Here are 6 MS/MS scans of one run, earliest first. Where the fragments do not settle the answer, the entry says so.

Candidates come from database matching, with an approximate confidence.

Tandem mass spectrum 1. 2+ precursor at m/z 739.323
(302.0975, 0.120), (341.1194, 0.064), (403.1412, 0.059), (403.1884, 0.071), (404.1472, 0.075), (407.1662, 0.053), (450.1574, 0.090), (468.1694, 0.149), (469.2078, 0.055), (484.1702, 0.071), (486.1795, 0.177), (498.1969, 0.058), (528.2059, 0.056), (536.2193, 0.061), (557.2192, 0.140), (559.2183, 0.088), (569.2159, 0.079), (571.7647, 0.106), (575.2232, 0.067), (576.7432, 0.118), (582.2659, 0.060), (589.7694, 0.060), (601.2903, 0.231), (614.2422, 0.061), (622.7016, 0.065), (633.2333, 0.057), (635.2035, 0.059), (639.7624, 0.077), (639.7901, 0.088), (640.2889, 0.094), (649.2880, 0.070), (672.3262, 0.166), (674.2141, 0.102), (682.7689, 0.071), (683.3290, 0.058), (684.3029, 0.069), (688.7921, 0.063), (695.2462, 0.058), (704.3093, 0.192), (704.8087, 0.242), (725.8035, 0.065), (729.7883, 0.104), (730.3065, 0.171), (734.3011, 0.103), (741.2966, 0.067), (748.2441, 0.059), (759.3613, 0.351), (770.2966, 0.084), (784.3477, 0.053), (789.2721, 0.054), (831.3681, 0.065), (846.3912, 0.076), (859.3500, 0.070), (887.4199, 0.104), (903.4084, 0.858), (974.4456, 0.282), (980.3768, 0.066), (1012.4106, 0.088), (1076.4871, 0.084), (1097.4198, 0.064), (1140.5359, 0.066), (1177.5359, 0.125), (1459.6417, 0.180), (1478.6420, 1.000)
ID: [+57.0215]-DETTAGSSAPVDDR
Confidence in the match: 45%
Also possible: DE[+57.0215]TTAGSSAPVDDR (confidence 15%); D[+57.0215]ETTAGSSAPVDDR (confidence 15%)
Same sequence; the site is what is uncertain.
Precursor neutral mass: 1476.631 Da
Explained peaks, assuming the first: 903.41 y9; 759.36 y7; 974.45 y10; 601.29 y5; 486.18 b4-18; 730.31 precursor-18^2; 672.33 y6; 557.22 b5-18; 302.10 b2; 846.39 y8; 859.35 b9-18; 575.22 b5; 614.24 b6-18; 403.14 b3

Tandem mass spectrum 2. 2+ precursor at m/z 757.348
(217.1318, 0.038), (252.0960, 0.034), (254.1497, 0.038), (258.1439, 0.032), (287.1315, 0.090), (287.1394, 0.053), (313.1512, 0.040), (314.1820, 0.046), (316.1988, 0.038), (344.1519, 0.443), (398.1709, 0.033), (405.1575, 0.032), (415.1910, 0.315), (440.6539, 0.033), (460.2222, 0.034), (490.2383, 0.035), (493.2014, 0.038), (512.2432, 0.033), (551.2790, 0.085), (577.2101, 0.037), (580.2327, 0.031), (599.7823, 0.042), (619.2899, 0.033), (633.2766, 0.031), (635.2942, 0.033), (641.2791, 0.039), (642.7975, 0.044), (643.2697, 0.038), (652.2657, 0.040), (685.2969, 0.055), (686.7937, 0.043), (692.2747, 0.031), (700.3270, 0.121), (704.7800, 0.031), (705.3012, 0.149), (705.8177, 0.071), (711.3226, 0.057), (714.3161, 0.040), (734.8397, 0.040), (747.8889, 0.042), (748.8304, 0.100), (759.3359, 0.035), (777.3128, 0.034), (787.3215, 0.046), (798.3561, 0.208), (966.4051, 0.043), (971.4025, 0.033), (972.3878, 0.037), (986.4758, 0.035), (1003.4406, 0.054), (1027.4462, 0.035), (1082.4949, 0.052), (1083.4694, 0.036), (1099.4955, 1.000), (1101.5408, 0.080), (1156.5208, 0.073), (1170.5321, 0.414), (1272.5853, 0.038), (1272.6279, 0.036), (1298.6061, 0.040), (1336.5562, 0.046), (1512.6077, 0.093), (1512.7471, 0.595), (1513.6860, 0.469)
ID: [+57.0215]-TGQAPGFSYTDANK
Confidence in the match: 40%
Also possible: none in contention
Precursor neutral mass: 1512.681 Da
Explained peaks: 1099.50 y10; 1513.69 precursor; 344.15 b3; 1170.53 y11; 415.19 b4; 798.36 y7; 748.83 precursor-17^2; 711.32 y6; 314.18 y3-18; 1298.61 y12; 641.28 y12-17^2; 398.17 b4-17; 512.24 b5

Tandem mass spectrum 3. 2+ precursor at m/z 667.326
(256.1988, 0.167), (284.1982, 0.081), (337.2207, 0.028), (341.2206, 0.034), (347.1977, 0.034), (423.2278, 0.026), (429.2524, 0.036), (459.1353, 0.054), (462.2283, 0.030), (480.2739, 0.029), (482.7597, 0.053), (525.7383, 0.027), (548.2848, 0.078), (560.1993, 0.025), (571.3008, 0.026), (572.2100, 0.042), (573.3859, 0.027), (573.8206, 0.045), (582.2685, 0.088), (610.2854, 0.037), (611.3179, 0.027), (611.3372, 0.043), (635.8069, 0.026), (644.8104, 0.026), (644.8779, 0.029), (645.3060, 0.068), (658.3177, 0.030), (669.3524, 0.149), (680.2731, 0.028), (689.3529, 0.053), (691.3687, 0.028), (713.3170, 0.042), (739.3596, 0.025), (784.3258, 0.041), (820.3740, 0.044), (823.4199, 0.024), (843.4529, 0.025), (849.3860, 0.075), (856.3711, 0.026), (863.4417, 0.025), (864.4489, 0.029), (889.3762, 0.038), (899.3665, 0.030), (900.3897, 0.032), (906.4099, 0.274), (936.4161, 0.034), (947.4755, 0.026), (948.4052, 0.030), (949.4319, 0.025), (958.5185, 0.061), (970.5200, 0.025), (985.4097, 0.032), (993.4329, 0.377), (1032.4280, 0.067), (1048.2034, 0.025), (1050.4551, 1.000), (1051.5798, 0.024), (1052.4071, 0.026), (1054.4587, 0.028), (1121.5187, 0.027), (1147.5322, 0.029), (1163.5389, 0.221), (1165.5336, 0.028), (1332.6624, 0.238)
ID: [+57.0215]-IIGSGC[+57.0215]NLDTAR
Confidence in the match: 85%
Also possible: none in contention
Elemental formula: C53H92N18O20S | Explained intensity: 59% | Protein: L-lactate dehydrogenase (Ldhal6b, Q8BVP2) | Precursor neutral mass: 1332.637 Da | Stretches of unproven order: N7-L8, T10-R12
Explained peaks: 1050.46 y10; 993.43 y9; 906.41 y8; 1163.54 y11; 256.20 a2; 582.27 y11^2; 284.20 b2; 849.39 y7; 645.31 b6; 1032.43 y10-18; 689.35 y6; 889.38 y8-17; 347.20 y3; 341.22 b3; 462.23 y4; 658.32 precursor-18^2; 525.74 y10^2

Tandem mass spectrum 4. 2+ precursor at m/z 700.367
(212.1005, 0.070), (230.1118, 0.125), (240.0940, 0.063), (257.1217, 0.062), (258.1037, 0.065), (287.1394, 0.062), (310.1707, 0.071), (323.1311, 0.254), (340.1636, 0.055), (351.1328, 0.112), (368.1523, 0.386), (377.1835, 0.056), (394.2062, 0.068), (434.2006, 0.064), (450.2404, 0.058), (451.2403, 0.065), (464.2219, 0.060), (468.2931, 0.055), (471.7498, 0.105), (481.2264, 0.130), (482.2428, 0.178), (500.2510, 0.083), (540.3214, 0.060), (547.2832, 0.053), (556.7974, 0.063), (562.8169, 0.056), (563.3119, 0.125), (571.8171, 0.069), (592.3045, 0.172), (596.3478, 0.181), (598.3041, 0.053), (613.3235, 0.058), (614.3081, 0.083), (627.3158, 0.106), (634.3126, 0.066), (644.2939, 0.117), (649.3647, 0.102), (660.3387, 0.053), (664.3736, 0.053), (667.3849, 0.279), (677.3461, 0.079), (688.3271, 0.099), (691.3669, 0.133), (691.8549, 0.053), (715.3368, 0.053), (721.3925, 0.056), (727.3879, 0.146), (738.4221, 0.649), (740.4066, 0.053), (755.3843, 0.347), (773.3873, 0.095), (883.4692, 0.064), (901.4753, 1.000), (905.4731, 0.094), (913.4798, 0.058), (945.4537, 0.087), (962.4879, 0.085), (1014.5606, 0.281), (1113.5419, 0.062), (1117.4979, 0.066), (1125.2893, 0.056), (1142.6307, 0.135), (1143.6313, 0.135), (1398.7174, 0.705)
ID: [+57.0215]-EAQLYAAQAHLK
Confidence in the match: 45%
Also possible: E[+57.0215]AQLYAAQAHLK (confidence 20%)
Same sequence; the site is what is uncertain.
Precursor neutral mass: 1398.719 Da
Explained peaks, assuming the first: 901.48 y8; 738.42 y7; 368.15 b3-18; 1014.56 y9; 667.38 y6; 596.35 y5; 1142.63 y10; 1143.63 y10+i; 691.37 precursor-18^2; 230.11 a2; 563.31 y10-17^2; 644.29 b5-18; 627.32 b11^2; 571.82 y10^2; 451.24 y8^2; 258.10 b2; 434.20 int YAAQ; 240.09 b2-18; 450.24 int QAHL; 721.39 y7-17; 468.29 y4; 715.34 b6-18; 691.85 precursor-17^2

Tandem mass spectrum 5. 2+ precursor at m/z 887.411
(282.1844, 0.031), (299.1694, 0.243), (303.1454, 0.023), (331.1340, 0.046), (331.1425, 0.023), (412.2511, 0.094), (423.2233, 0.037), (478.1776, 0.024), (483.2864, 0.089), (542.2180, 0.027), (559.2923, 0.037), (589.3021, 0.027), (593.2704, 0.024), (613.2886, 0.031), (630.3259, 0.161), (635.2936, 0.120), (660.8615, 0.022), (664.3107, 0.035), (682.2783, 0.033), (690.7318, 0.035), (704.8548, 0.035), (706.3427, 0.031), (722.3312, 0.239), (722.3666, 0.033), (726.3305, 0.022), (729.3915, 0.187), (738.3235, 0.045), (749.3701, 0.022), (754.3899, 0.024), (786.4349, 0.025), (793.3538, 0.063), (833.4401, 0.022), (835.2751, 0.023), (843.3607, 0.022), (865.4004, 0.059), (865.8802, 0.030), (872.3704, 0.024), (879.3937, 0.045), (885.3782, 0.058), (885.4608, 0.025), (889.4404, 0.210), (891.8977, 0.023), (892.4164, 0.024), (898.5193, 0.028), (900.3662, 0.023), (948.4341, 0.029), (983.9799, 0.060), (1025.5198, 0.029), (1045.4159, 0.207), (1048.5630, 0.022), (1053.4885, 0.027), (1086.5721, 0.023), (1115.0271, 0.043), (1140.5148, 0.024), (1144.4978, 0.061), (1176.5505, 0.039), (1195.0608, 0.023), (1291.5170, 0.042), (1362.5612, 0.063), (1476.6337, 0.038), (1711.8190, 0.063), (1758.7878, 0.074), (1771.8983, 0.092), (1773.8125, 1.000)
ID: [+57.0215]-IQLAM[+15.9949]VC[+57.0215]YSPDFEK
Confidence in the match: 70%
Also possible: none in contention
Precursor neutral mass: 1772.807 Da
Explained peaks: 1773.81 precursor; 299.17 b2; 722.33 y6; 889.44 b7; 1045.42 y8; 729.39 b6; 630.33 b5; 635.29 y5; 412.25 b3; 483.29 b4; 793.35 y13-18^2; 1362.56 y11; 1144.50 y9; 885.38 y7; 738.32 y12^2; 1291.52 y10; 423.22 y3; 613.29 b5-17; 478.18 int AM[+15.9949]VC[+57.0215]

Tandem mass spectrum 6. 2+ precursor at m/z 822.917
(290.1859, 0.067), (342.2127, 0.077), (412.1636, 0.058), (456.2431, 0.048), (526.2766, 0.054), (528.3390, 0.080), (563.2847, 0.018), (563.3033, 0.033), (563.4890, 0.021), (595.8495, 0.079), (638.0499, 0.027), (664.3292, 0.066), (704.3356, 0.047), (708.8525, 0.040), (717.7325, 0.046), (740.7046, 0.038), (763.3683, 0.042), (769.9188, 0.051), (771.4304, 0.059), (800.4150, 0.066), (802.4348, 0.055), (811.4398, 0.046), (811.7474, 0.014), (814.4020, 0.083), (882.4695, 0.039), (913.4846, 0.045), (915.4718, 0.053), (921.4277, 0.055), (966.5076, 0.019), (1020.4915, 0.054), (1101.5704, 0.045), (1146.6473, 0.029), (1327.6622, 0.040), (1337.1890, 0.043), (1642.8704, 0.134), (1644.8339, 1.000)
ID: [+57.0215]-FISDKDASVVGFFR
Confidence in the match: 65%
Also possible: none in contention
Precursor neutral mass: 1643.819 Da
Explained peaks: 1644.83 precursor; 814.40 precursor-17^2; 290.19 a2; 664.33 y12^2; 921.43 b8; 526.28 y4; 1020.49 b9; 811.44 y7; 1101.57 b10-18; 763.37 b6; 1327.66 y12; 882.47 y8; 563.30 y10^2

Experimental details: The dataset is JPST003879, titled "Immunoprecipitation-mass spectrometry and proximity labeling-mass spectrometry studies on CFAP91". The specimen is from Mus musculus. Sample conditions: method: nanoLC-MS/MS, timsTOF Pro. The protein sample was treated with trypsin for digestion.